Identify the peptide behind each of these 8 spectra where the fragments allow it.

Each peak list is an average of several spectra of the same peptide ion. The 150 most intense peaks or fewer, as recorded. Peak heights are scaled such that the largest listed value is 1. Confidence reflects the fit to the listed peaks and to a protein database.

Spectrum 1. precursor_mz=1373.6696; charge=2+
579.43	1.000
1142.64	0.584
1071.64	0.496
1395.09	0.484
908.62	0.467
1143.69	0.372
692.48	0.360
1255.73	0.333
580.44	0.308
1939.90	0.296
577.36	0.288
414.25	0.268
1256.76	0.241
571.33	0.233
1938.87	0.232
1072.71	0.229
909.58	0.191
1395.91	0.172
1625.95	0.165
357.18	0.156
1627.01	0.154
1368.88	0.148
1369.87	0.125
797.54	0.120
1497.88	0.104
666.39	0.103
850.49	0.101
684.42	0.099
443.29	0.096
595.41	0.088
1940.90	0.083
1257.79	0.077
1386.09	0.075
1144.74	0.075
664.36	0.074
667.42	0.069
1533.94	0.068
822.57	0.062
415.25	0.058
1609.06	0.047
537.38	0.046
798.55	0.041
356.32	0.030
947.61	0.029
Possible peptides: {"AAATGYSDAPTDEQLLAYSELPIHGR": "90%"}
Monoisotopic mass: 2745.3246 Da
Peak annotations:
| m/z | ion |
|---|---|
| 579.43 | y5 |
| 1142.64 | y10 |
| 1071.64 | y9 |
| 908.62 | y8 |
| 1143.69 | y10 M+1 |
| 692.48 | y6 |
| 1255.73 | y11 |
| 580.44 | y5 M+1 |
| 1939.90 | y17 M+1 |
| 1256.76 | y11 M+1 |
| 1938.87 | y17 |
| 1072.71 | y9 M+1 |
| 909.58 | y8 M+1 |
| 1625.95 | y14 |
| 1627.01 | y14 M+1 |
| 1368.88 | y12 |
| 1369.87 | y12 M+1 |
| 1609.06 | y14-NH3 |

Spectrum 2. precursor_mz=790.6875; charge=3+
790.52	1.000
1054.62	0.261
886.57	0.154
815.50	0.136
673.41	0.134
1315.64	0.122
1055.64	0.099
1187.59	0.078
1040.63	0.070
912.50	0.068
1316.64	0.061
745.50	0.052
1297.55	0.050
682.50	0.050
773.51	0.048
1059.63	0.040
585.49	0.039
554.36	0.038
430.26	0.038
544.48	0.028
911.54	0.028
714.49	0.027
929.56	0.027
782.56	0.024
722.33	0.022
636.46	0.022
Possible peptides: {"EFSAGHATEQEQ[Deamidated]PAAAAGDDAAPK": "35%", "EFSAGHATEQ[Deamidated]EQPAAAAGDDAAPK": "25%"}
The peaks do not settle the modification site.
Peak annotations, assuming the first:
| m/z | ion |
|---|---|
| 1054.62 | y12 |
| 886.57 | y10 |
| 815.50 | y9 |
| 673.41 | y7 |
| 1055.64 | y12 M+1 |
| 1187.59 | b11 |
| 1040.63 | b10-H2O |
| 912.50 | b9-H2O |
| 773.51 | a8 |
| 585.49 | b11-H2O(2+) |

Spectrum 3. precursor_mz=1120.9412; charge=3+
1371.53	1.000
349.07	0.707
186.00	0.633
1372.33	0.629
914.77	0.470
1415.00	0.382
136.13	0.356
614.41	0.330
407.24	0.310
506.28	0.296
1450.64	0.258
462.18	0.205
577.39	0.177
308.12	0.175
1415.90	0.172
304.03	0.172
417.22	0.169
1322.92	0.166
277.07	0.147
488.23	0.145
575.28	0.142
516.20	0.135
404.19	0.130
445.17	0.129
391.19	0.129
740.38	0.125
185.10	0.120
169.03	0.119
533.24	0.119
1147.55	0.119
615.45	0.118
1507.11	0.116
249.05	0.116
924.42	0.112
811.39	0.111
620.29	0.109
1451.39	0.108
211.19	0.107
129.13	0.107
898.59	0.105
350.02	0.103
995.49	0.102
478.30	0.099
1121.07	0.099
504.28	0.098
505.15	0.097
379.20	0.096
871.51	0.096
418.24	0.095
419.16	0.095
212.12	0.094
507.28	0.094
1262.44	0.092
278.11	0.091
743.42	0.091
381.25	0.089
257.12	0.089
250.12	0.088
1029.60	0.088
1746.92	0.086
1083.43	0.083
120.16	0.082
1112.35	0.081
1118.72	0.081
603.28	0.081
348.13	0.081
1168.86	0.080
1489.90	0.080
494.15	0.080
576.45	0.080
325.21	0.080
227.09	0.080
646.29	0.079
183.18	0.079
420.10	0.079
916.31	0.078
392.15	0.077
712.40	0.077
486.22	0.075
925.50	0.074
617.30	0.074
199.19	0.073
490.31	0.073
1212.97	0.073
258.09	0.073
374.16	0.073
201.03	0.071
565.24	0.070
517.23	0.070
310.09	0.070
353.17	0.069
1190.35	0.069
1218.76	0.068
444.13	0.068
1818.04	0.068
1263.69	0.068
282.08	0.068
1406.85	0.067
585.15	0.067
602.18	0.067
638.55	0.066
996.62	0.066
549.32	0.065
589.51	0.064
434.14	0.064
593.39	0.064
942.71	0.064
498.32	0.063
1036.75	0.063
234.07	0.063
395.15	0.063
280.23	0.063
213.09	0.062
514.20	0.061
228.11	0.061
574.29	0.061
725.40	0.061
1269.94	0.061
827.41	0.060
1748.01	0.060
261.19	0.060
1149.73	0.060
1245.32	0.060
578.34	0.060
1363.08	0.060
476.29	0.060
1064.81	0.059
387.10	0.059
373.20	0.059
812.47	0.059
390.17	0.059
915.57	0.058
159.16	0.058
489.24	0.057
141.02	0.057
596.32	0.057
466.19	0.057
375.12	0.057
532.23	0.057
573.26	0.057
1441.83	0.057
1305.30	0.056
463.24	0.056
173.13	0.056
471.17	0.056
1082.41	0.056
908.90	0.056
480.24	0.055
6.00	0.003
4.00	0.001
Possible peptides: {"ANYLASPPLVVAYALAGTVNIDFEKEPIGISK": "99%"}
Monoisotopic mass: 3359.8017 Da
Peak annotations:
| m/z | ion |
|---|---|
| 1371.53 | y26(2+) |
| 349.07 | b3 |
| 186.00 | b2 |
| 914.77 | y26(3+) |
| 1415.00 | y27(2+) |
| 136.13 | immonium Y |
| 614.41 | y6 |
| 1450.64 | y28(2+) |
| 462.18 | b4 |
| 1322.92 | y25(2+) |
| 516.20 | b5-NH3 |
| 404.19 | y4 |
| 445.17 | b4-NH3 |
| 169.03 | b2-NH3 |
| 533.24 | b5 |
| 1147.55 | y10 |
| 615.45 | y6 M+1 |
| 1507.11 | y29(2+) |
| 620.29 | b6 |
| 129.13 | y1-H2O |
| 350.02 | b3 M+1 |
| 871.51 | y8 |
| 743.42 | y7 |
| 1746.92 | y16 |
| 1083.43 | y20(2+) |
| 120.16 | immonium F |
| 1118.72 | y21(2+) |
| 603.28 | b6-NH3 |
| 444.13 | b4-H2O |
| 1818.04 | y17 |
| 602.18 | b6-H2O |
| 434.14 | a4 |
| 234.07 | y2 |
| 574.29 | y10(2+) |
| 725.40 | y7-H2O |
| 827.41 | b17-H2O(2+) |
| 1748.01 | y16 M+1 |
| 596.32 | y6-H2O |
| 463.24 | b4 M+1 |

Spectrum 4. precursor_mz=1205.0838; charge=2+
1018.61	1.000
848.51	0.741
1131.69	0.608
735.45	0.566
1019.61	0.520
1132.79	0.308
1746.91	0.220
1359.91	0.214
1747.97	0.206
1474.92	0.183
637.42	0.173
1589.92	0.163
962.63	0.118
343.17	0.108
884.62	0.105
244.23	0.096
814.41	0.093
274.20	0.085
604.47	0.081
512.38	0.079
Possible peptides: {"AFIDSEGTNDDLLGLLVESNMR": "90%"}
Monoisotopic mass: 2408.1530 Da
Peak annotations:
| m/z | ion |
|---|---|
| 1018.61 | y9 |
| 848.51 | y7 |
| 1131.69 | y10 |
| 735.45 | y6 |
| 1019.61 | y9 M+1 |
| 1132.79 | y10 M+1 |
| 1746.91 | y16 |
| 1359.91 | y12 |
| 1747.97 | y16 M+1 |
| 1474.92 | y13 |

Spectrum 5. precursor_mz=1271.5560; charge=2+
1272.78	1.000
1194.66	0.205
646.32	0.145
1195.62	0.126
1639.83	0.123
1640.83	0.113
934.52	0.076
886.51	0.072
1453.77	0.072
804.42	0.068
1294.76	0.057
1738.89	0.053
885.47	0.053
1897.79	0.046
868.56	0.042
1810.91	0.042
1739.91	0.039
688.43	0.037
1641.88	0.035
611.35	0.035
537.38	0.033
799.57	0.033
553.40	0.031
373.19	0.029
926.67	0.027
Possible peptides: {"DAMDNVSAVVSC[Carbamidomethyl]VGGFGSNSFMYK": "60%"}
Peak annotations:
| m/z | ion |
|---|---|
| 1194.66 | y11 |
| 646.32 | b6 |
| 1195.62 | y11 M+1 |
| 1639.83 | y15 |
| 1640.83 | y15 M+1 |
| 886.51 | b9-NH3 |
| 1453.77 | y13 |
| 804.42 | b8 |
| 1738.89 | y16 |
| 885.47 | b9-H2O |
| 1739.91 | y16 M+1 |

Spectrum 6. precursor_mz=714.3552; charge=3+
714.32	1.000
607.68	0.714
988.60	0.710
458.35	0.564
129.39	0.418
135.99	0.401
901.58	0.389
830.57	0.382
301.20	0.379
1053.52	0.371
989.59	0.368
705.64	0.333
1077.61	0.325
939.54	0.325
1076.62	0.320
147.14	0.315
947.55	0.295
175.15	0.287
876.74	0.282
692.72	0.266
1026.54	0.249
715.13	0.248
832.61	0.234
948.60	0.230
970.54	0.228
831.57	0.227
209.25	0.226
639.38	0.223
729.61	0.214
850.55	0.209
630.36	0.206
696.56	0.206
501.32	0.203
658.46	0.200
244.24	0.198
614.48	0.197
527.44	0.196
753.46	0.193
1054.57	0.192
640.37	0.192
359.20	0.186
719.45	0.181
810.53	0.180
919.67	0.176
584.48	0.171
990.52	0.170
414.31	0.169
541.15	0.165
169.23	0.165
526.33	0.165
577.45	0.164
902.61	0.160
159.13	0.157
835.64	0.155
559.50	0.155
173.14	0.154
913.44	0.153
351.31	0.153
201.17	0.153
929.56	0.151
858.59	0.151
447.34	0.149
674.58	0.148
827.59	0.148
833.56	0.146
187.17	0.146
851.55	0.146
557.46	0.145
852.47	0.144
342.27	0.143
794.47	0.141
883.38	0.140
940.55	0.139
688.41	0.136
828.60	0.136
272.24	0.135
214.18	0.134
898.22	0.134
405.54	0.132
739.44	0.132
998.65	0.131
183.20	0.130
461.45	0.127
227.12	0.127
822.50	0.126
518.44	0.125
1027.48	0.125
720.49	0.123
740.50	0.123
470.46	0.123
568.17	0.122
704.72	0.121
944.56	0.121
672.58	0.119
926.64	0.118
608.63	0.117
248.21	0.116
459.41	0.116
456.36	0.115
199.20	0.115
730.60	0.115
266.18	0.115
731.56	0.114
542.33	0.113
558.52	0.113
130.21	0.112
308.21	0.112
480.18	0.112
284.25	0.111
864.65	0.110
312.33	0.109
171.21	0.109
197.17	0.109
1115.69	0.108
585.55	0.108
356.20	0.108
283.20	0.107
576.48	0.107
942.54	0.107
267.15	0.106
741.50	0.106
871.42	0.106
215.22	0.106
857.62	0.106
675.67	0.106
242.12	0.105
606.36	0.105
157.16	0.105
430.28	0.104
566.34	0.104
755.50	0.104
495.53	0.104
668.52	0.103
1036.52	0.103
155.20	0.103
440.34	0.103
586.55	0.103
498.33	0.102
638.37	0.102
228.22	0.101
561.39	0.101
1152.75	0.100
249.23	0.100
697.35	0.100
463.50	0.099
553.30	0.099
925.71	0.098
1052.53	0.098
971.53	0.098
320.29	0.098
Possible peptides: {"AHGPYINGEN[Deamidated]VSATDLSLGPK": "80%", "AHGPYIN[Deamidated]GENVSATDLSLGPK": "20%"}
The peaks do not settle the modification site.
Peak annotations, assuming the first:
| m/z | ion |
|---|---|
| 988.60 | y10 |
| 135.99 | immonium Y |
| 901.58 | y9 |
| 830.57 | y8 |
| 301.20 | y3 |
| 989.59 | y10 M+1 |
| 939.54 | b9 |
| 147.14 | y1 |
| 831.57 | y8 M+1 |
| 209.25 | b2 |
| 639.38 | b6 |
| 729.61 | y7 |
| 501.32 | y5 |
| 244.24 | y2 |
| 614.48 | y6 |
| 753.46 | b7 |
| 810.53 | b8 |
| 414.31 | y4 |
| 526.33 | b5 |
| 577.45 | b11(2+) |
| 902.61 | y9 M+1 |
| 940.55 | b9 M+1 |
| 470.46 | b9(2+) |
| 248.21 | b3-H2O |
| 730.60 | y7 M+1 |
| 266.18 | b3 |
| 284.25 | y3-NH3 |
| 864.65 | b17(2+) |
| 283.20 | y3-H2O |

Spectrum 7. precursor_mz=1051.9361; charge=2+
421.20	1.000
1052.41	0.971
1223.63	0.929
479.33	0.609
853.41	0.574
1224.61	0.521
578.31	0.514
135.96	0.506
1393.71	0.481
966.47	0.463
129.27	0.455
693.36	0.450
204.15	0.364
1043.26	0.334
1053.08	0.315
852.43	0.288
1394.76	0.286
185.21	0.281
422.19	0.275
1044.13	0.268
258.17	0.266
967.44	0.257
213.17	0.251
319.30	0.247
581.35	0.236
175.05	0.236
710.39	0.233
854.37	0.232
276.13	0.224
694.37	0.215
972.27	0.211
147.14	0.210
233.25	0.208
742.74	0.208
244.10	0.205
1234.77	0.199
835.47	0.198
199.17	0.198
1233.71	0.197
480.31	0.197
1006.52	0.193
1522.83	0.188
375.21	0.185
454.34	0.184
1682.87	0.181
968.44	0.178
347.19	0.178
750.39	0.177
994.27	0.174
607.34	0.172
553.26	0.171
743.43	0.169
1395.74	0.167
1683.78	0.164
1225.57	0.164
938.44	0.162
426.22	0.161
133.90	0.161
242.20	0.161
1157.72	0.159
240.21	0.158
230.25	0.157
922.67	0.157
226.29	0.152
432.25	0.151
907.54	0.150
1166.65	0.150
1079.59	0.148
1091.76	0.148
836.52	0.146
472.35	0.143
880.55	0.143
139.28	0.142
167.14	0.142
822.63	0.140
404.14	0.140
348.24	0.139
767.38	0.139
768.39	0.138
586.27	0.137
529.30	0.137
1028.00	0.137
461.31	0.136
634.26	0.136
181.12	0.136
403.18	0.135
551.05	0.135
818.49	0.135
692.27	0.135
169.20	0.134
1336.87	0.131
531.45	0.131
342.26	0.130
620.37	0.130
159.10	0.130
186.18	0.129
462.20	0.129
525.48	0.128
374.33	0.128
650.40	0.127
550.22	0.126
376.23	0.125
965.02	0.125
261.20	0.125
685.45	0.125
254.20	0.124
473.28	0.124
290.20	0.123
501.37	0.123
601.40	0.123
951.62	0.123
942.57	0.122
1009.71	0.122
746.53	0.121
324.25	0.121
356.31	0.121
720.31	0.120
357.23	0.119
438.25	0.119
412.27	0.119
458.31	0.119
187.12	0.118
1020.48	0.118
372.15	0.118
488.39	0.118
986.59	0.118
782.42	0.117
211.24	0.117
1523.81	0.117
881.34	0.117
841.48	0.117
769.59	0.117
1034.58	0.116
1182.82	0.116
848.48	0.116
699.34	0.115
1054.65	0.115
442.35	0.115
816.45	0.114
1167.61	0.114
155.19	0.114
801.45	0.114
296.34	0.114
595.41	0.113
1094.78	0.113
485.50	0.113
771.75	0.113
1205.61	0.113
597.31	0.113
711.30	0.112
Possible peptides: {"C[Carbamidomethyl]PYC[Carbamidomethyl]EGIGSILC[Carbamidomethyl]DVC[Carbamidomethyl]DGK": "99%"}
Monoisotopic mass: 2101.8577 Da
Peak annotations:
| m/z | ion |
|---|---|
| 421.20 | b3 |
| 1223.63 | y11 |
| 479.33 | y4 |
| 853.41 | y7 |
| 1224.61 | y11 M+1 |
| 578.31 | y5 |
| 135.96 | immonium Y |
| 1393.71 | y13 |
| 966.47 | y8 |
| 129.27 | y1-H2O |
| 693.36 | y6 |
| 204.15 | y2 |
| 1043.26 | precursor-H2O(2+) |
| 852.43 | a7 |
| 1394.76 | y13 M+1 |
| 422.19 | b3 M+1 |
| 258.17 | b2 |
| 967.44 | y8 M+1 |
| 319.30 | y3 |
| 581.35 | b4 |
| 710.39 | b5 |
| 854.37 | y7 M+1 |
| 694.37 | y6 M+1 |
| 147.14 | y1 |
| 480.31 | y4 M+1 |
| 1522.83 | y14 |
| 1682.87 | y15 |
| 553.26 | a4 |
| 1683.78 | y15 M+1 |
| 240.21 | b2-H2O |
| 230.25 | a2 |
| 1166.65 | y10 |
| 1079.59 | y9 |
| 880.55 | b7 |
| 767.38 | b6 |
| 403.18 | b3-H2O |
| 692.27 | b5-H2O |
| 1523.81 | y14 M+1 |
| 1167.61 | y10 M+1 |
| 1205.61 | y11-H2O |
| 711.30 | b5 M+1 |

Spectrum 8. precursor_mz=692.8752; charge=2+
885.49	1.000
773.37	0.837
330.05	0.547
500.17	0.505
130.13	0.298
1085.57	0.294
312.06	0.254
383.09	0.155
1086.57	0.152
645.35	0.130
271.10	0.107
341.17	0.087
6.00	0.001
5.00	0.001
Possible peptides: {"AVEEAIAGGADLLR": "60%"}
Peak annotations:
| m/z | ion |
|---|---|
| 885.49 | y9 |
| 500.17 | b5 |
| 1085.57 | y11 |
| 383.09 | y3-H2O |
| 1086.57 | y11 M+1 |
| 271.10 | y2-NH3 |

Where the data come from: Sample organism: Zea mays. Dissociation method: HCD. Low-resolution MS/MS; allow 0.5 m/z on fragment masses.